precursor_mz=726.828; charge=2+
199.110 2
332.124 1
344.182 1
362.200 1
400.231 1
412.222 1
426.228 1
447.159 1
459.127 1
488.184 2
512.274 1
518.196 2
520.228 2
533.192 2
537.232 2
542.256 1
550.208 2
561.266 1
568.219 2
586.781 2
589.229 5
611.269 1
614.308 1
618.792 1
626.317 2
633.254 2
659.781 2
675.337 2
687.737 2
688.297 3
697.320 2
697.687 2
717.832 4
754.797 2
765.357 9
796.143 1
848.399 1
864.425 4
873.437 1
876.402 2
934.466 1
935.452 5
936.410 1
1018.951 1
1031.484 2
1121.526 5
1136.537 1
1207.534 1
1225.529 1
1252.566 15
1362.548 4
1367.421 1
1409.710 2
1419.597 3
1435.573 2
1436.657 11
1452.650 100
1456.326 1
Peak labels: y5 765.357 | y6 +V 864.425 | y9 +DAA 1121.526 | y9++ 561.266 | y10 +M 1252.566 | b3 +AEM 332.124 | b4 +D 447.159 | b5 +A 518.196 | b6 +A 589.229 | b7 +V 688.297 | precursor 1452.650
ID: AEMDAAVESC(cam)K(hib)R, 0.90
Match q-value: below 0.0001
Measured neutral mass: 1451.641 Da
Order not fixed by the main ion series: A1-E2, E8-R12

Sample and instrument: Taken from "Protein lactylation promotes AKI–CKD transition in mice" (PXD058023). Derived from Mus musculus. The study asks whether protein lactylation drives the transition from acute kidney injury to chronic kidney disease in mice. Severe and moderate ischemic AKI models (35 or 25 min bilateral renal ischemia) were compared, and the lactylome of kidney tissue was profiled over time after injury. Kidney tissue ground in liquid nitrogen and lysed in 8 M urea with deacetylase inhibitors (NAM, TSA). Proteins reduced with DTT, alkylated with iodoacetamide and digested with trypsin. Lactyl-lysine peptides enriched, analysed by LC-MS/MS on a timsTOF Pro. The sample: material: kidney. Enzyme used for proteolysis: trypsin. Data acquired on timsTOF Pro. Fragment m/z values are singly charged equivalents where a charge could be assigned, and as recorded otherwise.